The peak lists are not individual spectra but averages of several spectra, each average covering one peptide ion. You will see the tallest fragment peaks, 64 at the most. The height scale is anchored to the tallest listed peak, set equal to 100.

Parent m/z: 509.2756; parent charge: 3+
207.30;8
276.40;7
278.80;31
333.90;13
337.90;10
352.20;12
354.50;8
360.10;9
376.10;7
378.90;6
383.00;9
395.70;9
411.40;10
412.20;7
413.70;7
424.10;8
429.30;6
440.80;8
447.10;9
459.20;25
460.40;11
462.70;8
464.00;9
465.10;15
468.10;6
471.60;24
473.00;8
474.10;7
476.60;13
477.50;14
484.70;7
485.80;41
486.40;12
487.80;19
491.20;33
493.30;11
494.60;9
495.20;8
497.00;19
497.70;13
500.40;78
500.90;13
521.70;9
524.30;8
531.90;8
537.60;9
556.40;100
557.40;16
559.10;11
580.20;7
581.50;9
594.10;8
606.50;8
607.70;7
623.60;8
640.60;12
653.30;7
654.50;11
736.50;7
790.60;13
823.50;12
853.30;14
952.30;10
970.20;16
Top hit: ILHESGVSFPVNAR
Reliability: confident
Matched peaks:
278.80 → y5++
352.20 → y6++
360.10 → y3+
395.70 → y7++
459.20 → y4+
485.80 → b9++
493.30 → b4+
556.40 → y5+
557.40 → y5+ isotope
580.20 → b5+
736.50 → b7+
790.60 → y7+
823.50 → b8+

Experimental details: Source species: Schizosaccharomyces pombe. MS2 fragmentation method: CID. MS2 resolution: low (0.5 m/z tolerance).